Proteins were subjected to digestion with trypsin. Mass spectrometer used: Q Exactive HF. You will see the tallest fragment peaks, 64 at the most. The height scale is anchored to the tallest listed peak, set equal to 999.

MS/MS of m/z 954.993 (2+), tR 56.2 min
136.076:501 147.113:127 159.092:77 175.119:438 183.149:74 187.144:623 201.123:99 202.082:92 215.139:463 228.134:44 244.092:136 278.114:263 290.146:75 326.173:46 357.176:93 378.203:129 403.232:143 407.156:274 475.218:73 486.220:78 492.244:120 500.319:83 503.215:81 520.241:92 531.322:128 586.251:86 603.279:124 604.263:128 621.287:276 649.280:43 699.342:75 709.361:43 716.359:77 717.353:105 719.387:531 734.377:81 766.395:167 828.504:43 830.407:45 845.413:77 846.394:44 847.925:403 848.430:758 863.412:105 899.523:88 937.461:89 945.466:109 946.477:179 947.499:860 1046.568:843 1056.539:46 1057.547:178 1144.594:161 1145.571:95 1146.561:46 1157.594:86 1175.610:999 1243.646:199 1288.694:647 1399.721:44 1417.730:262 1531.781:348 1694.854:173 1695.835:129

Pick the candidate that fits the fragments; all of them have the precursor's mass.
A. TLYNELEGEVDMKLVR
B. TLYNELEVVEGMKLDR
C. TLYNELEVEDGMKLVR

The answer is TLYNELEVVEGMKLDR, option B. Counting the matched b and y ions gives 16 for A, 21 for B and 17 for C.

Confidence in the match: 0.99
Peak labels: 136.076: imm(Y) | 175.119: y1 | 187.144: a2 | 215.139: b2 | 244.092: int(NE) | 278.114: int(YN) | 290.146: y2 | 357.176: int(NEL) | 378.203: b3 | 403.232: y3 | 407.156: int(YNE) | 475.218: b4-NH3 | 486.220: int(NELE) | 492.244: b4 | 520.241: int(LYNE) | 531.322: y4 | 603.279: b5-H2O | 604.263: b5-NH3 | 621.287: b5 | 716.359: b6-H2O | 717.353: b6-NH3 | 719.387: y6 | 734.377: b6 | 766.395: y13²⁺ | 845.413: b7-H2O | 846.394: b7-NH3 | 847.925: y14²⁺ | 848.430: y7 | 863.412: b7 | 945.466: b8-NH3 | 946.477: precursor-NH3²⁺ | 947.499: y8 | 1046.568: y9 | 1157.594: y10-H2O | 1175.610: y10 | 1288.694: y11 | 1399.721: y12-H2O | 1417.730: y12 | 1531.781: y13 | 1694.854: y14